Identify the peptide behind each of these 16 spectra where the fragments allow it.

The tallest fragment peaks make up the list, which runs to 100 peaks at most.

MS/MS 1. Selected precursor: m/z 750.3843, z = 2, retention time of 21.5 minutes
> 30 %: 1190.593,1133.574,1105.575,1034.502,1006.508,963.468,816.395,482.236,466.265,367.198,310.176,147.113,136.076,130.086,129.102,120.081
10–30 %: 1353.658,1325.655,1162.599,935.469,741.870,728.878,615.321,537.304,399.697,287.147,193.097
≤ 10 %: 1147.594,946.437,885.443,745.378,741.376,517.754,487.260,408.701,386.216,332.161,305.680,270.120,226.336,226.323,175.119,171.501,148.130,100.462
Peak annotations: 120.08 [Imm-F], 129.10 [y_1-18], 130.09 [y_1-17], 136.08 [Imm-Y], 147.11 [y_1], 270.12 [b_2-17], 287.15 [b_2], 310.18 [y_2], 367.20 [y_3], 386.22 [b_3], 399.70 [b_7-18(2+)], 408.70 [b_7(2+)], 466.27 [y_4], 482.24 [b_8(2+)], 487.26 [b_4], 517.75 [b_9(2+)], 537.30 [y_5], 615.32 [b_5], 741.38 [prec-18(2+)], 741.87 [prec-17(2+)], 816.40 [b_7], 885.44 [y_8], 935.47 [a_8], 946.44 [b_8-17], 963.47 [b_8], 1006.51 [a_9], 1034.50 [b_9], 1105.58 [a_10], 1133.57 [b_10], 1162.60 [a_11], 1190.59 [b_11], 1325.66 [a_12], 1353.66 [b_12]
Plausible peptides:
* [Carbamyl]-SRVTQSNFAVGYK (confidence 60%)
Neutral mass: 1498.754 Da

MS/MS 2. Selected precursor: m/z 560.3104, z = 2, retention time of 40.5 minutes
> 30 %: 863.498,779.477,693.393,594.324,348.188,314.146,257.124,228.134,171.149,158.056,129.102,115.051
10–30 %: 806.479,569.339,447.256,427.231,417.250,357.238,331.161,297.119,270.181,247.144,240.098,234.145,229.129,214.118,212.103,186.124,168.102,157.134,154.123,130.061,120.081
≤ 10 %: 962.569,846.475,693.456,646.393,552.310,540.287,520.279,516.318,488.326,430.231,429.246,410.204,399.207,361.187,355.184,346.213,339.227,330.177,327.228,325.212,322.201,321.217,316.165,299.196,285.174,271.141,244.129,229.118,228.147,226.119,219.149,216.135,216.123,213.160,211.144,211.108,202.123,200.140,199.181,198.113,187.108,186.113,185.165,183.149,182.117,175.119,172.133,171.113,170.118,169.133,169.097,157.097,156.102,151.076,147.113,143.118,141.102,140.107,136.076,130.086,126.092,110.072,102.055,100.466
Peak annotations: 120.08 [Imm-F], 129.10 [y_1-18], 130.06 [a_1], 130.09 [y_1-17], 143.12 [internal GL-28], 147.11 [y_1], 157.10 [internal VG], 158.06 [b_1], 171.11 [internal GL], 185.17 [internal LV-28], 186.12 [internal VN-28], 213.16 [internal LV], 214.12 [internal VN], 216.14 [y_2-18], 219.15 [internal VF-28], 229.13 [a_2], 234.15 [y_2], 240.10 [b_2-17], 247.14 [internal VF], 257.12 [b_2], 270.18 [internal VGL], 297.12 [b_3-17], 314.15 [b_3], 330.18 [y_3-18], 331.16 [y_3-17], 346.21 [internal VFV], 348.19 [y_3], 361.19 [internal FVN], 410.20 [b_4-17], 417.25 [internal GLVF], 427.23 [b_4], 429.25 [y_4-18], 430.23 [y_4-17], 447.26 [y_4], 594.32 [y_5], 693.39 [y_6], 806.48 [y_7], 846.48 [y_8-17], 863.50 [y_8], 962.57 [y_9]
Plausible peptides:
* [Carbamyl]-NVGLVFVNSK (confidence 85%)
Calculated monoisotopic mass: 1118.6084 Da | Bond coverage: 9 of 9 | Neutral mass: 1118.606 Da

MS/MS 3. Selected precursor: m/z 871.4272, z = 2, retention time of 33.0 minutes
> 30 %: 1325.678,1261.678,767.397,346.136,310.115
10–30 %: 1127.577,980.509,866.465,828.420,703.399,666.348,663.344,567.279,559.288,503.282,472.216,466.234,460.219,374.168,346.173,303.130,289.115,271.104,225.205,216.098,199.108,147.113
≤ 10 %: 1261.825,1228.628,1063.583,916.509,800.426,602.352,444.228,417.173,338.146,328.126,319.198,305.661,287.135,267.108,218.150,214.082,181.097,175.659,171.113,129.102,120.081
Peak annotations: 120.08 [Imm-F], 129.10 [y_1-18], 147.11 [y_1], 171.11 [internal PT-28], 181.10 [internal PT-18], 199.11 [internal PT], 214.08 [b_2-18], 216.10 [internal TGG], 218.15 [y_2], 271.10 [b_3-18], 287.14 [internal TGGA], 289.12 [b_3], 319.20 [y_3], 328.13 [b_4-18], 346.14 [b_4], 346.17 [internal PTF], 417.17 [b_5], 460.22 [internal PTFN], 466.23 [y_4], 503.28 [y_5-64], 559.29 [internal PTFNV], 567.28 [y_5], 602.35 [y_6-64], 663.34 [y_12(2+)], 666.35 [y_6], 703.40 [y_7-64], 767.40 [y_7], 866.47 [y_8], 916.51 [y_9-64], 980.51 [y_9], 1063.58 [y_10-64], 1127.58 [y_10], 1228.63 [y_11], 1261.68 [y_12-64], 1325.68 [y_12]
Plausible peptides:
* [Carbamyl]-STGGAPTFNVTVTM[Oxidation]TAK (confidence 85%)
Calculated monoisotopic mass: 1740.8353 Da | Bond coverage: 14 of 16 | Neutral mass: 1740.840 Da

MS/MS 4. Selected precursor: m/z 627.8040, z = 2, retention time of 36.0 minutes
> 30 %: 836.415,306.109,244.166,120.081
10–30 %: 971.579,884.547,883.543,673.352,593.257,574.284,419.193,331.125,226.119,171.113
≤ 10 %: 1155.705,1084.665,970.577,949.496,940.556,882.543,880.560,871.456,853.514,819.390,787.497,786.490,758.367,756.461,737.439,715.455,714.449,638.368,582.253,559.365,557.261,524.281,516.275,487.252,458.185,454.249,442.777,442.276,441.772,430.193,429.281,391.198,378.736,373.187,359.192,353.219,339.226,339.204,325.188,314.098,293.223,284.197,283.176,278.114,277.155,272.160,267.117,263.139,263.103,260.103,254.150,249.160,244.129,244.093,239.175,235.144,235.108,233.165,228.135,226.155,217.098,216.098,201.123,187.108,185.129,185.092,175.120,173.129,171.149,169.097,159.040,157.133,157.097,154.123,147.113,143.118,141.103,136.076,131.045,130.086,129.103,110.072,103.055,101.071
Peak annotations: 101.07 [Imm-Q], 120.08 [Imm-F], 129.10 [y_1-18], 130.09 [y_1-17], 131.05 [a_1], 136.08 [Imm-Y], 147.11 [y_1], 159.04 [b_1], 169.10 [internal VS-18], 187.11 [internal VS], 216.10 [internal SQ], 226.16 [y_2-18], 235.14 [internal YV-28], 244.09 [internal QD], 244.17 [y_2], 249.16 [internal IY-28], 263.14 [internal YV], 277.16 [internal IY], 278.11 [a_2], 306.11 [b_2], 331.13 [internal SQD], 359.19 [y_3], 391.20 [a_3], 419.19 [b_3], 430.19 [internal VSQD], 487.25 [y_4], 557.26 [y_5-17], 574.28 [y_5], 582.25 [b_4], 673.35 [y_6], 819.39 [y_7-17], 836.42 [y_7], 949.50 [y_8]
Plausible peptides:
* [Carbamyl]-DFIYVSQDPK (confidence 90%)
Calculated monoisotopic mass: 1253.5928 Da | Bond coverage: 9 of 9 | Neutral mass: 1253.593 Da

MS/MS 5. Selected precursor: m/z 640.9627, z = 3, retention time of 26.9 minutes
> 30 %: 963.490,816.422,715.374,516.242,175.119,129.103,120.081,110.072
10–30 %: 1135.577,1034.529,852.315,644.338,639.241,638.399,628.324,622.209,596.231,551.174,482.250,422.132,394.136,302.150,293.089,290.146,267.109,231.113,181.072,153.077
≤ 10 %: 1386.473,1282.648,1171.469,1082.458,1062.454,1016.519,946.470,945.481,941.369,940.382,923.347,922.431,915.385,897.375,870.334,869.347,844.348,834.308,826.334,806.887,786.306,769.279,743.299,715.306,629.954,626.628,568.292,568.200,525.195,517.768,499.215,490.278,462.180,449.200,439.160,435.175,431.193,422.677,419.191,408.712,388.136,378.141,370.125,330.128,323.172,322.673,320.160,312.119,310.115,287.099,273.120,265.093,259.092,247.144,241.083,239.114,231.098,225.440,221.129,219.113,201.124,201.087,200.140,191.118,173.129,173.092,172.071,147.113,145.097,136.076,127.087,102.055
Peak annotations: 102.06 [Imm-E], 110.07 [Imm-H], 120.08 [Imm-F], 145.10 [internal TA-28], 153.08 [a_1], 173.09 [internal TA], 175.12 [y_1], 181.07 [b_1], 191.12 [internal AF-28], 200.14 [internal AK], 201.09 [internal EA], 219.11 [internal AF], 231.10 [internal EE-28], 241.08 [internal EE-18], 259.09 [internal EE], 273.12 [y_2-17], 290.15 [y_2], 302.15 [internal AFT-18], 310.12 [b_2], 312.12 [internal EEA-18], 320.16 [internal AFT], 322.67 [y_5(2+)], 330.13 [internal EEA], 370.13 [internal EEE-18], 388.14 [internal EEE], 408.71 [y_7(2+)], 419.19 [y_3], 435.18 [b_7-18(2+)], 439.16 [b_3], 482.25 [y_8(2+)], 499.22 [y_4-17], 516.24 [y_4], 517.77 [y_9(2+)], 568.20 [b_4], 568.29 [y_10(2+)], 639.24 [b_5], 644.34 [y_5], 715.37 [y_6], 786.31 [b_6], 816.42 [y_7], 869.35 [b_7-18], 940.38 [b_8-18], 945.48 [y_8-18], 946.47 [y_8-17], 963.49 [y_8], 1016.52 [y_9-18], 1034.53 [y_9], 1135.58 [y_10], 1282.65 [y_11]
Plausible peptides:
* [Carbamyl]-HEEEAFTAFTAKPEDR (confidence 85%)
Calculated monoisotopic mass: 1919.8650 Da | Bond coverage: 15 of 15 | Neutral mass: 1919.866 Da

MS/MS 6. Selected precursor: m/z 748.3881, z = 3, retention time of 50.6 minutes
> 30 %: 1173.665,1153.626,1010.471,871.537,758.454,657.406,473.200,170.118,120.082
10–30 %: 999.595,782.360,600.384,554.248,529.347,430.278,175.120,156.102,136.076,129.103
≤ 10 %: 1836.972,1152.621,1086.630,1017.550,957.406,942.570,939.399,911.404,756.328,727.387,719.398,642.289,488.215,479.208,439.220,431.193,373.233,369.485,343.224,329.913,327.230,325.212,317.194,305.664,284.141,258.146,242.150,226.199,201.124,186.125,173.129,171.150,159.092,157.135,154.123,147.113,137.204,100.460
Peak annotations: 159.09 [Imm-W], 173.13 [internal SI-28], 175.12 [y_1], 201.12 [internal SI], 242.15 [internal GAL], 258.15 [internal KE], 284.14 [internal PW], 317.19 [y_3], 430.28 [y_4], 473.20 [b_4], 479.21 [b_8(2+)], 529.35 [y_5], 600.38 [y_6], 642.29 [b_12-18(2+)], 657.41 [y_7], 756.33 [b_6], 758.45 [y_8], 871.54 [y_9], 939.40 [b_8-18], 942.57 [y_10], 957.41 [b_8], 999.60 [y_11], 1086.63 [y_12], 1173.67 [y_13]
Plausible peptides:
* [Carbamyl]-GKEDPWNSISSGALTGAVLAAR (confidence 80%)
Neutral mass: 2242.142 Da

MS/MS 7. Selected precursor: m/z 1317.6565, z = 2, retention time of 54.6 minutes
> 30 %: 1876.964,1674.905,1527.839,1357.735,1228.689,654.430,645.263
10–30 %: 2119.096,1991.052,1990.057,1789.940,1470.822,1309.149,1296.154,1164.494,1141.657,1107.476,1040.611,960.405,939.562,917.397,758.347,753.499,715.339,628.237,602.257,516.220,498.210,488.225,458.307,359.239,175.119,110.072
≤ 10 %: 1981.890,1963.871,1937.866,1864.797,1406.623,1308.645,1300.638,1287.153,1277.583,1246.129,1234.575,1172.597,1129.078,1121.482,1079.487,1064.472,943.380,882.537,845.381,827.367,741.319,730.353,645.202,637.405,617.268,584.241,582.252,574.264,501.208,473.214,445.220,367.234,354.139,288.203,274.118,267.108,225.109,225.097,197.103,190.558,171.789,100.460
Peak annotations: 110.07 [Imm-H], 175.12 [y_1], 197.10 [internal SH-28], 225.10 [internal SH], 267.11 [internal HE], 274.12 [b_2-18], 288.20 [y_2], 354.14 [internal SHE], 359.24 [y_3], 367.23 [internal PVVA], 458.31 [y_4], 488.23 [a_4], 498.21 [b_4-18], 501.21 [internal FSHE], 516.22 [b_4], 617.27 [a_5], 637.41 [y_6-17], 645.26 [b_5], 654.43 [y_6], 730.35 [a_6], 753.50 [y_7], 758.35 [b_6], 827.37 [b_7-18], 845.38 [b_7], 882.54 [y_8], 939.56 [y_9], 960.41 [b_8], 1040.61 [y_10], 1079.49 [a_9], 1107.48 [b_9], 1141.66 [y_11], 1164.49 [b_10], 1228.69 [y_12], 1277.58 [b_11], 1308.65 [prec-18(2+)], 1309.15 [prec-17(2+)], 1357.74 [y_13], 1406.62 [b_12], 1470.82 [y_14], 1527.84 [y_15], 1674.91 [y_16], 1789.94 [y_17], 1876.96 [y_18], 1990.06 [y_19], 1991.05 [y_19 iso1], 2119.10 [y_20]
Plausible peptides:
* [Carbamyl]-TFSHELSDFGLESTTGEVPVVAIR (confidence 90%)
Calculated monoisotopic mass: 2633.2973 Da | Bond coverage: 19 of 23 | Neutral mass: 2633.298 Da

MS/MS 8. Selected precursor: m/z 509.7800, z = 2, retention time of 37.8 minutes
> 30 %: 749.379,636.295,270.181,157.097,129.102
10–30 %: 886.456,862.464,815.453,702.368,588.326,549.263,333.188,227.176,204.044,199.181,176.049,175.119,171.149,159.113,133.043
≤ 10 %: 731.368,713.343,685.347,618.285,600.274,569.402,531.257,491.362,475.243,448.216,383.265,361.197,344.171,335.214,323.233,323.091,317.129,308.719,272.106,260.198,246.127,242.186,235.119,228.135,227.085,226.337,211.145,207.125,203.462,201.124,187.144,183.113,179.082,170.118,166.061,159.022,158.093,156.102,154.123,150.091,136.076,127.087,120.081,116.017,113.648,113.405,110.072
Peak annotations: 129.10 [a_1], 157.10 [b_1], 158.09 [y_1-17], 175.12 [y_1], 183.11 [internal LS-18], 199.18 [internal LL-28], 201.12 [internal LS], 227.18 [internal LL], 242.19 [a_2], 270.18 [b_2], 333.19 [y_3], 383.27 [b_3], 448.22 [y_4], 531.26 [y_5-18], 549.26 [y_5], 618.29 [y_6-18], 636.30 [y_6], 731.37 [y_7-18], 749.38 [y_7], 862.46 [y_8]
Plausible peptides:
* [Carbamyl]-LLLSTDSAR (confidence 85%)
Calculated monoisotopic mass: 1017.5455 Da | Bond coverage: 7 of 8 | Neutral mass: 1017.545 Da

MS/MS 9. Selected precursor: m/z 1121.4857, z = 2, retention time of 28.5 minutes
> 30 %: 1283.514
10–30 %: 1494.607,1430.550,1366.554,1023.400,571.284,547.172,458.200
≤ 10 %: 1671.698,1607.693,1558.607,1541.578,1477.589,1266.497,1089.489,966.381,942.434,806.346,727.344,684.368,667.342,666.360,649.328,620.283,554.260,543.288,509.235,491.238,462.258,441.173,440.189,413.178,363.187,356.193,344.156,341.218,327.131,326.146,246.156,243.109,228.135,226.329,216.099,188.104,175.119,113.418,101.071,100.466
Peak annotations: 101.07 [Imm-Q], 175.12 [y_1], 188.10 [a_2], 216.10 [b_2], 228.14 [internal NL], 243.11 [internal QN], 246.16 [y_2], 326.15 [b_3-18], 327.13 [b_3-17], 341.22 [internal NLL], 344.16 [b_3], 356.19 [internal QNL], 440.19 [b_4-18], 441.17 [b_4-17], 458.20 [b_4], 491.24 [y_4], 543.29 [a_5], 554.26 [b_5-17], 571.28 [b_5], 620.28 [y_5], 666.36 [b_6-18], 667.34 [b_6-17], 684.37 [b_6], 806.35 [y_7], 942.43 [b_8-17], 966.38 [y_8], 1023.40 [y_9], 1089.49 [prec-64(2+)], 1266.50 [y_11-17], 1283.51 [y_11], 1366.55 [y_12-64], 1430.55 [y_12], 1494.61 [y_13-64], 1541.58 [y_13-17], 1558.61 [y_13], 1607.69 [y_14-64], 1671.70 [y_14]
Plausible peptides:
* NTQNLLQM[Oxidation]PYGC[Carbamidomethyl]GEQ[Deamidated]NMAR (confidence 90%)
* NTQNLLQM[Oxidation]PYGC[Carbamidomethyl]GEQN[Deamidated]MAR (confidence 10%)
Calculated monoisotopic mass: 2240.9613 Da | Bond coverage: 14 of 18 | Neutral mass: 2240.957 Da

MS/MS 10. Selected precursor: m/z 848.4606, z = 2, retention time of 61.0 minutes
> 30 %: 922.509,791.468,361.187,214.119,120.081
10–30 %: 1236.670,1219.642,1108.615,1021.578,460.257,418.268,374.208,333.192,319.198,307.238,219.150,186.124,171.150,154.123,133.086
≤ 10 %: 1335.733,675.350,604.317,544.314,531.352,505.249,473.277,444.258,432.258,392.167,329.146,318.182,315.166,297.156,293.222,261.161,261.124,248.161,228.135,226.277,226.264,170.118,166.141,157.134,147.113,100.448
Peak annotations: 120.08 [Imm-F], 147.11 [y_1], 186.12 [a_2], 214.12 [b_2], 228.14 [internal VQ], 248.16 [y_2], 261.12 [internal PY], 261.16 [internal IF], 297.16 [internal VQS-18], 315.17 [internal VQS], 319.20 [y_3], 333.19 [a_3], 361.19 [b_3], 374.21 [internal PYL], 392.17 [internal MPY], 418.27 [y_4], 460.26 [b_4], 473.28 [internal PYLV], 505.25 [internal MPYL], 531.35 [y_5], 544.31 [internal PYLVA], 675.35 [b_6], 791.47 [y_7], 922.51 [y_8], 1021.58 [y_9], 1108.62 [y_10], 1219.64 [y_11-17], 1236.67 [y_11], 1335.73 [y_12]
Plausible peptides:
* [Carbamyl]-GIFVQSVMPYLVATK (confidence 90%)
Calculated monoisotopic mass: 1694.9066 Da | Bond coverage: 12 of 14 | Neutral mass: 1694.907 Da

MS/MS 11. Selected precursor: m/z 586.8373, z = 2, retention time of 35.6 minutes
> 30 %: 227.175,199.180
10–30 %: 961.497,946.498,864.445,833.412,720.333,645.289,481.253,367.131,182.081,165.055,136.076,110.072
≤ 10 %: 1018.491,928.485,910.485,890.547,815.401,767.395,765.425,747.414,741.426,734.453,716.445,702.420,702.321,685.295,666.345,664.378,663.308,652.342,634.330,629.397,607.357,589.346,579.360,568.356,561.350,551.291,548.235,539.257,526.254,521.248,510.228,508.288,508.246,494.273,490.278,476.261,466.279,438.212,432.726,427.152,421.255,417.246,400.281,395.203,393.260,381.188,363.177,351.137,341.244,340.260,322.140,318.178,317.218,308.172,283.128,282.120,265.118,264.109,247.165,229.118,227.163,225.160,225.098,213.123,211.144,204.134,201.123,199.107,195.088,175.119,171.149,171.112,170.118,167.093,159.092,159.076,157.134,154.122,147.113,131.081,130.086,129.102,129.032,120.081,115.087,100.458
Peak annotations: 110.07 [Imm-H], 131.08 [internal GT-28], 136.08 [Imm-Y], 159.08 [internal GT], 167.09 [internal GH-28], 171.11 [internal IG], 182.08 [y_1], 195.09 [internal GH], 199.18 [a_2], 225.10 [internal HS], 227.18 [b_2], 264.11 [internal GHS-18], 265.12 [y_2-18], 282.12 [internal GHS], 283.13 [y_2], 308.17 [internal IGH], 322.14 [y_3-18], 340.26 [b_3], 381.19 [internal GHSV], 395.20 [internal IGHS], 421.26 [internal LIGH], 508.25 [y_5-18], 526.25 [y_5], 663.31 [y_6], 702.32 [y_7-18], 716.45 [b_7-18], 720.33 [y_7], 734.45 [b_7], 815.40 [y_8-18], 833.41 [y_8], 890.55 [b_9], 928.49 [y_9-18], 946.50 [y_9]
Plausible peptides:
* LILIGHSVGTY (confidence 99%)
Calculated monoisotopic mass: 1171.6601 Da | Bond coverage: 8 of 10 | Neutral mass: 1171.660 Da

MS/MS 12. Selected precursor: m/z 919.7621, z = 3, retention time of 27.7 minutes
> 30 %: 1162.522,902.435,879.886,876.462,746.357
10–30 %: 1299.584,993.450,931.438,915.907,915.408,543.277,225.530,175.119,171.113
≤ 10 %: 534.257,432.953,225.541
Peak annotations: 171.11 [b_2], 175.12 [y_1], 746.36 [y_7], 879.89 [y_18(2+)], 915.41 [y_19(2+)], 915.91 [y_19(2+) iso1], 931.44 [y_9], 993.45 [y_21(2+)], 1162.52 [y_12], 1299.58 [y_13]
Plausible peptides:
* VAATDLAEGVAPSGSMHGSSGQPGGSSWR via the M+1 peak (confidence 90%)
Calculated monoisotopic mass: 2755.2620 Da | Bond coverage: 9 of 28 | Neutral mass: 2756.264 Da (M+1 peak)

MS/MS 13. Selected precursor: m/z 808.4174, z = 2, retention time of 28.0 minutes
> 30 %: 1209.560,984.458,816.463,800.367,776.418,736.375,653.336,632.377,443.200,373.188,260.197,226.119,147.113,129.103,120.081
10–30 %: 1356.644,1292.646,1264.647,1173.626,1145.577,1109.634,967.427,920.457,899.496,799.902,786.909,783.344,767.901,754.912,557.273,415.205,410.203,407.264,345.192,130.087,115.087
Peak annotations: 120.08 [Imm-F], 129.10 [y_1-18], 130.09 [y_1-17], 147.11 [y_1], 226.12 [internal PQ], 260.20 [y_2], 373.19 [internal PQF], 407.26 [y_3], 410.20 [internal PSPQ], 415.21 [a_3], 443.20 [b_3], 557.27 [internal PSPQF], 632.38 [y_5], 653.34 [b_5], 736.38 [b_6-64], 776.42 [prec-64(2+)], 783.34 [b_6-17], 799.90 [prec-17(2+)], 800.37 [b_6], 816.46 [y_7], 899.50 [y_8-64], 920.46 [b_8-64], 967.43 [b_8-17], 984.46 [b_8], 1109.63 [y_10-64], 1145.58 [b_10-64], 1173.63 [y_10], 1209.56 [b_10], 1292.65 [b_11-64], 1356.64 [b_11]
Plausible peptides:
* [Carbamyl]-NREPLM[Oxidation]PSPQFIK (confidence 85%)
Calculated monoisotopic mass: 1614.8188 Da | Bond coverage: 7 of 12 | Neutral mass: 1614.820 Da

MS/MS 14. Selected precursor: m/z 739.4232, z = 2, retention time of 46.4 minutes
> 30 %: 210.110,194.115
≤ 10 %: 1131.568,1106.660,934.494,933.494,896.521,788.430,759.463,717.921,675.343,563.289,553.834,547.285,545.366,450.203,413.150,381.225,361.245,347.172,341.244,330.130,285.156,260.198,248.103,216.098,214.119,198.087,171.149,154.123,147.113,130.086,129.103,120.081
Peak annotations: 129.10 [a_1], 130.09 [y_1-17], 147.11 [y_1], 214.12 [b_2], 260.20 [y_2], 285.16 [b_3], 361.25 [y_3], 545.37 [y_5], 553.83 [y_10(2+)], 759.46 [y_7], 896.52 [y_8], 1106.66 [y_10]
Plausible peptides:
* [Carbamyl]-LGASPLHVDLATLK (confidence 40%)
Neutral mass: 1476.832 Da

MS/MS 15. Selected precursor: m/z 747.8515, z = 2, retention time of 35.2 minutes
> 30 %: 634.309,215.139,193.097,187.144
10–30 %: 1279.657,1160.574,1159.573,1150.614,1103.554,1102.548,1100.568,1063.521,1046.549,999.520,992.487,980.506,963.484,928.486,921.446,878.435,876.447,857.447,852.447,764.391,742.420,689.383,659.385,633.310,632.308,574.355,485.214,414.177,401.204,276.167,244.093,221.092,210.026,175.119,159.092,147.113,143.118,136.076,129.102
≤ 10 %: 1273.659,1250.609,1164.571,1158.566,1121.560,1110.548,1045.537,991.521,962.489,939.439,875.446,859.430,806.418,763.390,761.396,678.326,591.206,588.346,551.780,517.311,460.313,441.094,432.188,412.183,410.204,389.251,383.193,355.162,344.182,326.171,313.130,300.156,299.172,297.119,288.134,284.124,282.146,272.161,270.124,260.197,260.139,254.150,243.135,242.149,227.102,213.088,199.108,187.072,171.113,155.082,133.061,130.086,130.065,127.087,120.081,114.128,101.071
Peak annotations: 101.07 [Imm-Q], 159.09 [Imm-W], 175.12 [y_1], 276.17 [y_2], 313.13 [b_2-18], 389.25 [y_3], 414.18 [b_3-18], 432.19 [b_3], 485.21 [b_4-18], 517.31 [y_4], 588.35 [y_5], 659.39 [y_6], 742.42 [y_7-64], 806.42 [y_7], 857.45 [y_8-64], 921.45 [y_8], 928.49 [y_9-64], 992.49 [y_9], 999.52 [y_10-64], 1063.52 [y_10], 1100.57 [y_11-64], 1164.57 [y_11]
Plausible peptides:
* [Carbamyl]-TWTAADM[Oxidation]AAQITR (confidence 85%)
Calculated monoisotopic mass: 1493.6933 Da | Bond coverage: 11 of 12 | Neutral mass: 1493.688 Da

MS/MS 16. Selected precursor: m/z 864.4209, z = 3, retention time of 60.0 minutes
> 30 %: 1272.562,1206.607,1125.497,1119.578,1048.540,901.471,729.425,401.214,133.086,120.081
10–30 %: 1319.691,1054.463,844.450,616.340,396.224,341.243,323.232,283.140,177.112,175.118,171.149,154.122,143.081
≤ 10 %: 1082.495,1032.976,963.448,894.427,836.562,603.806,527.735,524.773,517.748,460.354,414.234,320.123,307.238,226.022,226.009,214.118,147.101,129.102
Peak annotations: 120.08 [Imm-F], 143.08 [b_1], 175.12 [y_1], 214.12 [b_2], 283.14 [b_3-18], 320.12 [internal FGD], 396.22 [b_4-18], 401.21 [y_3], 414.23 [b_4], 524.77 [y_9(2+)], 527.74 [b_9(2+)], 603.81 [y_11(2+)], 616.34 [y_5], 729.43 [y_6], 844.45 [y_7], 894.43 [b_8], 901.47 [y_8], 1032.98 [y_18(2+)], 1048.54 [y_9], 1054.46 [b_9], 1119.58 [y_10], 1125.50 [b_10], 1206.61 [y_11], 1272.56 [b_11], 1319.69 [y_12]
Plausible peptides:
* [Carbamyl]-VASILHDDC[Carbamidomethyl]AFLSAFGDLSKPER (confidence 80%)
Neutral mass: 2590.241 Da

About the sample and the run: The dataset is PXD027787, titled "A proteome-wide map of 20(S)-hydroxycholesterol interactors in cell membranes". The sample is from Mus musculus. Proteolytic enzyme: trypsin. Spectra were acquired by HCD fragmentation.